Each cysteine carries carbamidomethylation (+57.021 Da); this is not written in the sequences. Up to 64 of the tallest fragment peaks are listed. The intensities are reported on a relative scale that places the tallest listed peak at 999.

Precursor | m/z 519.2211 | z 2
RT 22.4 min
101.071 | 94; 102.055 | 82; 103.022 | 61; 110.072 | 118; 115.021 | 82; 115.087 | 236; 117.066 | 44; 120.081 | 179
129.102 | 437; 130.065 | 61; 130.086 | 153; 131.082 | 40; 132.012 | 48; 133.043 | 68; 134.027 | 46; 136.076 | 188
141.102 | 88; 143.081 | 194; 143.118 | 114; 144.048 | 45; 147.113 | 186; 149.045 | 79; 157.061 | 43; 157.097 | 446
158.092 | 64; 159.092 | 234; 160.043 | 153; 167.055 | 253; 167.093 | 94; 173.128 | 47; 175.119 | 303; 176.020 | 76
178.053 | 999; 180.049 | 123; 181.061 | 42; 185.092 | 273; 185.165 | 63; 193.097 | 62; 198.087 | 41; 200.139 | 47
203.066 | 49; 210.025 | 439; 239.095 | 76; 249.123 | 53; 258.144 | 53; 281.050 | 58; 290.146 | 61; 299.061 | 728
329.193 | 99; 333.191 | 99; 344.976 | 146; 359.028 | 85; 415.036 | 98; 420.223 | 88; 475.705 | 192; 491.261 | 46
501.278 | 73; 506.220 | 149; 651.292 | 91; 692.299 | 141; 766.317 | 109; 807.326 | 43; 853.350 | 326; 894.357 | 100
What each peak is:
157.097 → a2
129.102 → y1-18
853.350 → y7
185.092 → b2
159.092 → Imm-W
475.705 → y8(2+)
147.113 → y1
130.086 → y1-17
766.317 → y6
333.191 → y2
651.292 → y5
420.223 → y3
133.043 → Imm-C(cam)
491.261 → y4
Proposed peptide: SPSDCASWK
Estimated confidence: 0.99
Mods: only the fixed ones
Error: -0.7 ppm
Bonds covered: 8 of 8
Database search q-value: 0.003
Observed mass: 1036.428 Da

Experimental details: Taxonomy: Macrostomum lignano. Sample conditions: strain: DV1; material: adhesive footprints. The digest was prepared with trypsin. Precursors were fragmented using HCD; instrument: Q Exactive.